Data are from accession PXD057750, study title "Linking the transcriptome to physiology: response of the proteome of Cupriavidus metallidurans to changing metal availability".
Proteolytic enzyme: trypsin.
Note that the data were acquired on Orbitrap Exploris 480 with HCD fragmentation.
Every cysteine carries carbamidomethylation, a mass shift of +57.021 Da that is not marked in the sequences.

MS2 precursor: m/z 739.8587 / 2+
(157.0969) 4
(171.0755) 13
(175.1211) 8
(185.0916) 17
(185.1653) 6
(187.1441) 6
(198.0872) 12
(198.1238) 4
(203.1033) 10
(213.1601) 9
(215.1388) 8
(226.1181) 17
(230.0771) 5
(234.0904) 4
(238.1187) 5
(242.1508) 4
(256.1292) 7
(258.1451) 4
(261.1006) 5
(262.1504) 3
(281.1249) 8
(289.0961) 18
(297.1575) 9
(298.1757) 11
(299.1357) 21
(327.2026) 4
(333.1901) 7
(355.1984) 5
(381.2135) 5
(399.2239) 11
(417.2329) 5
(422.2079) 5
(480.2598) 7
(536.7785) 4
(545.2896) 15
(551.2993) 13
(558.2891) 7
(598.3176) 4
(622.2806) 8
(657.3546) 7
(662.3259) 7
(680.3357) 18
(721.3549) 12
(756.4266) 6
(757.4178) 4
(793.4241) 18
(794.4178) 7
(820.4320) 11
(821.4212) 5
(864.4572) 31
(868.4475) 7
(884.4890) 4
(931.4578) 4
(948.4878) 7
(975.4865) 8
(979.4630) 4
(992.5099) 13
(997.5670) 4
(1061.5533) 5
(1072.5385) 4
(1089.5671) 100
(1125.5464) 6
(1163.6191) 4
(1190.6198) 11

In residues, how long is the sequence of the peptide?
The peptide has 14 residues.

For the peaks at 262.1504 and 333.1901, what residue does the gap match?
gap=71.0397; residue=alanine (A); residue mass=71.0371

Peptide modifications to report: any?
No modification to report.

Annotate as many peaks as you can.
175.12 → y1 +R
262.15 → y2 +S
333.19 → y3 +A
480.26 → y4 +F
551.30 → y5 +A
680.34 → y6 +E
793.42 → y7 +L
864.46 → y8 +A
992.51 → y9 +Q
1089.57 → y10 +P
545.29 → y10^2
1190.62 → y11 +T
289.10 → b3 +AGC
662.33 → y6-H2O
975.49 → y9-NH3
1072.54 → y10-NH3
536.78 → y10-NH3^2
261.10 → a3
198.12 → int(PQ-CO)
226.12 → int(PQ)
297.16 → int(PQA)

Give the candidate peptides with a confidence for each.
AGCTPQALEAFASR
Match confidence: secure, 99%
Probably co-isolated: TTLTLQVVAEM[Oxidation]QK (2+), giving b2 203.10, b4 417.23, y3 422.21, y6 721.35, y8 948.49